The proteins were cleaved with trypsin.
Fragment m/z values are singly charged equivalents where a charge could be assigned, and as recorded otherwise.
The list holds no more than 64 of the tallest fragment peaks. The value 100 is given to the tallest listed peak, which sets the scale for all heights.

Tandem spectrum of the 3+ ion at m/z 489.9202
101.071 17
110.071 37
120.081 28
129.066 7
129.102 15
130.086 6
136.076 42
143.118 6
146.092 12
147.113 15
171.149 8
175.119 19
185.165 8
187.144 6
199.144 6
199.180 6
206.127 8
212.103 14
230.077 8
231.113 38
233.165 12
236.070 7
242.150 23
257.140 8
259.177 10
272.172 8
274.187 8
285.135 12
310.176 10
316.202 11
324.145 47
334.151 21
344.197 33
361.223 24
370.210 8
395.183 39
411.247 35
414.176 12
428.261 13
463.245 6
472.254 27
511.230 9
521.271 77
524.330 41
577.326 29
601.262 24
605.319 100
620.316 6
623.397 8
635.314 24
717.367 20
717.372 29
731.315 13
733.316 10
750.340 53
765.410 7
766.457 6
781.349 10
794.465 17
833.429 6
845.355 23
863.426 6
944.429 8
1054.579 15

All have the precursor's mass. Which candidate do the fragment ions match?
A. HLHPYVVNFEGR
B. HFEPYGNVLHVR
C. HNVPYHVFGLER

Answer: B

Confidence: 99%
Fragment annotation:
136.076,Imm-Y
524.330,y4
110.071,Imm-H
411.247,y3
120.081,Imm-F
845.355,b7
175.119,y1
794.465,y7
1054.579,y9
731.315,b6
285.135,b2
414.176,b3
511.230,b4
206.127,y3²⁺
257.140,a2
623.397,y5
274.187,y2
944.429,b8
Likely also present: WHAPLIDNPNYK [z=3] - y1 147.113, y2 310.176, b2 324.145, b3 395.183, y4 521.271, b5 605.319, y5 635.314, y6 750.340, b7 833.429, y7 863.426